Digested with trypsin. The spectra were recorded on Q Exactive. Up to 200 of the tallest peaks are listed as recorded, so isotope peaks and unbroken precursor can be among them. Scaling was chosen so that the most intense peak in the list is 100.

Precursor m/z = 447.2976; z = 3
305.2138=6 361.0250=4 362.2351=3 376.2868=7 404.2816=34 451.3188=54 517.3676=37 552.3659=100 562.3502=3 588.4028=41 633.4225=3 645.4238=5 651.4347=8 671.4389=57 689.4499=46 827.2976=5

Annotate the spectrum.
451.3188 is y1 +K(+304.21) | 552.3659 is y2 +T | 651.4347 is y3 +V | 404.2816 is b1 +(+304.21)-V | 517.3676 is b2 +L | 588.4028 is b3 +A | 689.4499 is b4 +T | 633.4225 is y3-H2O | 671.4389 is b4-H2O | 376.2868 is a1 | 305.2138 is intact tag

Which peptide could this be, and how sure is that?
1. (+304.21)-VLATVTK(+304.21) | 90%